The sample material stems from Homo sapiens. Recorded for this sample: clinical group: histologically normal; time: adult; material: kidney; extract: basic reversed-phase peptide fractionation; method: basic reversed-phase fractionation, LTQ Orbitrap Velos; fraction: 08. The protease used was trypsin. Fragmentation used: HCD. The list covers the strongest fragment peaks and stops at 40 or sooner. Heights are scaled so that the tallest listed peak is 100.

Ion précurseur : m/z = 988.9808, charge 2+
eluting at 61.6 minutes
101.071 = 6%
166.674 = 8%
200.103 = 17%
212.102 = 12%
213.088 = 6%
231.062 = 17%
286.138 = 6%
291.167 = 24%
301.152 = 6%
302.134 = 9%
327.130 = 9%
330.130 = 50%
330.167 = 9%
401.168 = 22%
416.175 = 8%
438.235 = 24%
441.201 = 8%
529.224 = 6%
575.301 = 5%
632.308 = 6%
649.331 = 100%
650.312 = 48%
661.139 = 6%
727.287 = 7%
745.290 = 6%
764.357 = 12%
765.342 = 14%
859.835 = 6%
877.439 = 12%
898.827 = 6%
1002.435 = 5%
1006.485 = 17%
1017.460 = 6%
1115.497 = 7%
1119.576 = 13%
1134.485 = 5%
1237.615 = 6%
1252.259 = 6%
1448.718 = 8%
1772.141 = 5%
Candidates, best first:
1. DDVAQTDLLQ(deam)IDPNFGSK, 0.98
Calculated mass: 1975.9375 Da
Bonds covered: 11 of 17
Interpreted peaks: 101.071 = Imm-Q; 200.103 = int AQ; 212.102 = int PN; 213.088 = int DP; 231.062 = b2; 286.138 = int DVA; 291.167 = y3; 301.152 = int AQT; 302.134 = a3; 327.130 = int DPN; 330.130 = b3; 330.167 = int TDL; 401.168 = b4; 416.175 = int AQTD; 438.235 = y4; 529.224 = b5; 632.308 = y6-17; 649.331 = y6; 727.287 = b7-18; 764.357 = y7; 877.439 = y8; 1006.485 = y9; 1119.576 = y10; 1448.718 = y13